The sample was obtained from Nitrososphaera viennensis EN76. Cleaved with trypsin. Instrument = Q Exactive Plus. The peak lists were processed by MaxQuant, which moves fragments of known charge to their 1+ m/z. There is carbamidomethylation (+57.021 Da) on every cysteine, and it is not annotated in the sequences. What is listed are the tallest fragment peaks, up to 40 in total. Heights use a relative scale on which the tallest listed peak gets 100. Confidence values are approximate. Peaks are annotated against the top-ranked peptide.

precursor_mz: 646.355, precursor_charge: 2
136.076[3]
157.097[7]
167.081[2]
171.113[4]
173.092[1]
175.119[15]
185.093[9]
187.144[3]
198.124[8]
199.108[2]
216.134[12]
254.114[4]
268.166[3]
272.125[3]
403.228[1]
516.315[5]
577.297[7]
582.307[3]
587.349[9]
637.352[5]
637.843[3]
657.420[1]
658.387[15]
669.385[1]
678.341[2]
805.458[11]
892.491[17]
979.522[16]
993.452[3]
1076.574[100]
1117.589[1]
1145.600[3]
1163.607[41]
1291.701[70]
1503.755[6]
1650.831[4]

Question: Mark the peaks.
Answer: 157.097: SP-CO internal; 167.081: SP-H2O internal; 175.119: y1; 185.093: SP internal; 198.124: b2-H2O; 199.108: b2-NH3; 216.134: b2; 254.114: SPS-H2O internal; 272.125: SPS internal; 403.228: y3; 516.315: y4; 582.307: y11²⁺; 587.349: y5; 637.352: prec-H2O²⁺; 637.843: prec-NH3²⁺; 658.387: y6; 805.458: y7; 892.491: y8; 979.522: y9; 1076.574: y10; 1117.589: b11; 1145.600: y11-H2O; 1163.607: y11; 1291.701: prec

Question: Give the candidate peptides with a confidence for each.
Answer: KSPSSFAALIDR
Estimated confidence: 0.99
Not ruled out: none found

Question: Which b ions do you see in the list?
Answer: b2 and b11.

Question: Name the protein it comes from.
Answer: Translation initiation factor 2 subunit beta (eIF-2B, A0A060HU69), residues 89 to 100.